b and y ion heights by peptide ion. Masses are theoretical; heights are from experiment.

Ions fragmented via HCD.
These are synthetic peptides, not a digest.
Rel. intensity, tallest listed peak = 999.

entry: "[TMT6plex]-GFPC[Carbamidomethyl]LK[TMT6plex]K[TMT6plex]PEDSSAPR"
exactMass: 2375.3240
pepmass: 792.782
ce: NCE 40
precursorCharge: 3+
MZ: [175.119, 272.172, 287.192, 343.209, 430.241, 434.260, 517.273, 531.313, 581.346, 608.330, 632.300, 691.344, 759.975, 761.342, 786.959, 804.428, 858.395, 873.023, 923.516, 930.536, 972.043, 974.052, 1017.568, 1045.577, 1101.613, 1161.685, 1215.653]
height: [210, 190, 350, 60, 50, 330, 999, 20, 50, 30, 150, 70, 70, 20, 50, 60, 350, 30, 20, 150, 170, 20, 40, 40, 80, 50, 70]
annotation: ["y1", "y2", "b1", "y3", "y4", "b2", "y5", "b3", "b6^2+", "y9^2+", "y6", "b4", "b7^2+", "y7", "y10^2+", "b5", "y8", "b9^2+", "y12^2+", "b10^2+", "y13^2+", "b11^2+", "b12^2+", "y14^2+", "b14^2+", "b6", "y9"]

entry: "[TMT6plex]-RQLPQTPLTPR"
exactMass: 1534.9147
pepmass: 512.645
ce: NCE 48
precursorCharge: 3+
MZ: [175.119, 193.639, 257.669, 272.172, 292.182, 314.211, 362.737, 373.219, 386.271, 426.766, 477.290, 486.303, 514.330, 525.817, 583.356, 627.414, 684.404, 724.467, 812.462, 852.525, 909.515, 1022.599]
height: [799, 490, 581, 672, 91, 400, 472, 291, 745, 799, 291, 381, 182, 109, 999, 164, 145, 73, 91, 91, 200, 18]
annotation: ["y1", "b1^2+", "b2^2+", "y2", "y5^2+", "b3^2+", "b4^2+", "y3", "b1", "b5^2+", "b6^2+", "y4", "b2", "b7^2+", "y5", "b3", "y6", "b4", "y7", "b5", "y8", "y9"]

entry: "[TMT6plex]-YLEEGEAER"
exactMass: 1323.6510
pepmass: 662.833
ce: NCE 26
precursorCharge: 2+
MZ: [175.119, 375.199, 393.234, 506.318, 561.263, 635.360, 690.305, 764.403, 819.348, 821.424, 932.432, 950.467, 1021.504, 1150.547]
height: [999, 759, 440, 280, 639, 599, 480, 719, 280, 160, 519, 999, 400, 879]
annotation: ["y1", "y3", "b1", "b2", "y5", "b3", "y6", "b4", "y7", "b5", "y8", "b6", "b7", "b8"]

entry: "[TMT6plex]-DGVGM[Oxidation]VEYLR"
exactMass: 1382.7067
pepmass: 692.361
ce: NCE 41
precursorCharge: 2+
MZ: [175.119, 288.203, 345.197, 402.219, 451.266, 501.287, 558.308, 580.309, 679.377, 705.344, 804.412, 933.455, 1039.524]
height: [999, 130, 589, 290, 440, 280, 539, 90, 150, 180, 30, 90, 30]
annotation: ["y1", "y2", "b1", "b2", "y3", "b3", "b4", "y4", "y5", "b5", "b6", "b7", "y9"]

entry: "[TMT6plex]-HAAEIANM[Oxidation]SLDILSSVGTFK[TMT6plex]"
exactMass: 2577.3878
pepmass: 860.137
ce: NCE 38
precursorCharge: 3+
MZ: [319.677, 367.229, 376.219, 376.276, 411.737, 438.266, 468.759, 509.303, 523.344, 542.276, 585.792, 624.392, 638.346, 681.413, 699.848, 751.430, 780.482, 822.467, 867.514, 936.510, 954.546, 1067.630]
height: [100, 130, 200, 549, 180, 130, 340, 210, 360, 450, 100, 270, 689, 999, 440, 559, 190, 549, 230, 330, 350, 180]
annotation: ["b4^2+", "b1", "b5^2+", "y1", "b6^2+", "b2", "b7^2+", "b3", "y2", "b8^2+", "b9^2+", "y3", "b4", "y4", "b11^2+", "b5", "y5", "b6", "y6", "b7", "y7", "y8"]

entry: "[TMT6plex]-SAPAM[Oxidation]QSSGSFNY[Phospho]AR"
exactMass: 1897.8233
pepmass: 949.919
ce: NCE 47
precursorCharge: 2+
MZ: [175.119, 246.156, 317.202, 388.239, 485.292, 489.186, 556.329, 603.229, 750.297, 837.329, 894.351, 981.383, 1068.415]
height: [509, 80, 999, 589, 70, 70, 290, 60, 70, 50, 110, 70, 40]
annotation: ["y1", "y2", "b1", "b2", "b3", "y3", "b4", "y4", "y5", "y6", "y7", "y8", "y9"]

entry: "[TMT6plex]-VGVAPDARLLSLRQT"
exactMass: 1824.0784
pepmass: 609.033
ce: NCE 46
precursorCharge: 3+
MZ: [120.066, 248.124, 329.239, 386.260, 404.225, 485.328, 493.809, 517.309, 529.327, 554.837, 556.366, 604.341, 611.379, 635.367, 654.896, 670.886, 711.438, 717.425, 748.931, 768.445, 830.509, 839.482]
height: [130, 50, 480, 859, 60, 999, 20, 80, 629, 30, 709, 250, 40, 20, 60, 10, 40, 200, 20, 380, 190, 30]
annotation: ["y1", "y2", "b1", "b2", "y3", "b3", "y8^2+", "y4", "y9^2+", "b9^2+", "b4", "y5", "b10^2+", "y11^2+", "b11^2+", "y12^2+", "b12^2+", "y6", "y14^2+", "b6", "y7", "b7"]

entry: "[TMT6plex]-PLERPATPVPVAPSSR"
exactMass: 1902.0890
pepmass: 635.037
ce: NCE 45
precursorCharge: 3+
MZ: [175.119, 259.140, 262.151, 349.183, 357.201, 363.229, 440.307, 446.236, 497.798, 517.273, 546.324, 569.350, 595.858, 616.341, 644.385, 693.919, 713.394, 725.451, 729.438, 812.462, 909.515, 994.588, 1010.563, 1091.641, 1178.653, 1190.709]
height: [999, 30, 90, 50, 30, 110, 310, 440, 190, 410, 80, 320, 390, 220, 190, 90, 929, 40, 50, 120, 410, 50, 50, 40, 360, 110]
annotation: ["y1", "y5^2+", "y2", "y3", "y7^2+", "b4^2+", "b2", "y4", "b7^2+", "y5", "b8^2+", "b3", "b9^2+", "y6", "b10^2+", "b11^2+", "y7", "b4", "b12^2+", "y8", "y9", "b7", "y10", "b8", "y12", "b9"]

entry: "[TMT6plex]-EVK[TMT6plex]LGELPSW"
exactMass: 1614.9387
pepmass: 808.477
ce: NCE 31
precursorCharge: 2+
MZ: [205.097, 292.129, 359.213, 389.182, 458.281, 493.326, 502.266, 557.847, 614.389, 662.916, 706.432, 801.414, 815.539, 928.623, 985.645, 1114.687, 1158.672, 1227.771, 1257.740]
height: [60, 150, 90, 450, 60, 70, 60, 999, 939, 180, 300, 10, 90, 70, 50, 420, 40, 340, 40]
annotation: ["y1", "y2", "b1", "y3", "b2", "b5^2+", "y4", "b6^2+", "b7^2+", "b8^2+", "b9^2+", "y7", "b3", "b4", "b5", "b6", "y8", "b7", "y9"]

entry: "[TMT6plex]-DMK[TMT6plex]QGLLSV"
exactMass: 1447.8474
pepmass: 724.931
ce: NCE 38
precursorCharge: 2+
MZ: [118.086, 205.118, 345.197, 476.238, 481.281, 509.791, 552.836, 566.333, 622.875, 666.391, 833.496, 961.554, 1018.576, 1104.665, 1131.660]
height: [10, 70, 200, 70, 130, 629, 290, 999, 539, 260, 40, 40, 30, 80, 40]
annotation: ["y1", "y2", "b1", "b2", "b4^2+", "b5^2+", "y8^2+", "b6^2+", "b7^2+", "b8^2+", "b3", "b4", "b5", "y8", "b6"]

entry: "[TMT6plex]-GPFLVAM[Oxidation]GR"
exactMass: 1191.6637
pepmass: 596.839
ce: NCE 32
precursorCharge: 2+
MZ: [175.119, 232.140, 287.192, 450.213, 531.313, 549.281, 644.397, 662.365, 743.465, 814.502, 906.487, 961.538, 1018.559]
height: [390, 200, 619, 80, 280, 70, 999, 70, 849, 669, 120, 150, 90]
annotation: ["y1", "y2", "b1", "y4", "b3", "y5", "b4", "y6", "b5", "b6", "y8", "b7", "b8"]